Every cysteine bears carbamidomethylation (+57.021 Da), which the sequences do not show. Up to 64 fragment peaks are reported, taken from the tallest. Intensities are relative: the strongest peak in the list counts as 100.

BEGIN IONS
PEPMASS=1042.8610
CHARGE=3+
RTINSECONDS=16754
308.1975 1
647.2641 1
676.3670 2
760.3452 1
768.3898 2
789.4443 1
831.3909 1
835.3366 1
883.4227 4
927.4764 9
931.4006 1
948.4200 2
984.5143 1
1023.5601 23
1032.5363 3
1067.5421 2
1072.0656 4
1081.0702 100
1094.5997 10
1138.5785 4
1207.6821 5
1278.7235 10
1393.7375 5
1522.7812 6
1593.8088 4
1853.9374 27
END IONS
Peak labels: 676.3670 (y6) | 789.4443 (y7 +I) | 1023.5601 (y9 +PH) | 1094.5997 (y10 +A) | 1207.6821 (y11 +L) | 1278.7235 (y12 +A) | 1393.7375 (y13 +D) | 1522.7812 (y14 +E) | 1593.8088 (y15 +A) | 1853.9374 (y17 +PY) | 927.4764 (y17++) | 1032.5363 (y19++ +PL) | 1081.0702 (y20++ +P) | 1072.0656 (y20-H2O++) | 835.3366 (b8-H2O) | 948.4200 (b9-H2O) | 308.1975 (internal-LPP) | 647.2641 (internal-PYAEDA)
Peptide call: STNACAFTLPPLPYAEDALAPHISAETLR
ID confidence: 0.90
Competing matches: -
Modifications: only the fixed ones; Molecular formula: C139H216N36O44S; Theoretical neutral mass: 3125.5492 Da; Precursor mass error: +3.8 ppm; Protein match: Superoxide dismutase [Fe] (BN1205_101430, A0A0F7VAX6); Position in protein: 81-109; Taxon: Toxoplasma gondii; Observed mass: 3125.561 Da; Order not shown by the fragments: S1-L9, P11-L12, P13-Y14, P21-H22, S24-R29

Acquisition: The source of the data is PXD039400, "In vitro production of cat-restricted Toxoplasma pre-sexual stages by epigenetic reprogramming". Species in the dataset: Homo sapiens and Toxoplasma gondii RH. Sample details: strain: RH AP2XII-1 mAID / AP2XI-2 mAID; material: infected human foreskin fibroblast cells; genotype: AP2XII-1 and AP2XI-2 conditional double knockdown (auxin-inducible degron); treatment: indole-3-acetic acid (AP2 depletion); time: 48 h; medium: DMEM with 10% fetal bovine serum. The protein sample was treated with trypsin for digestion. The spectra were recorded on Q Exactive HF.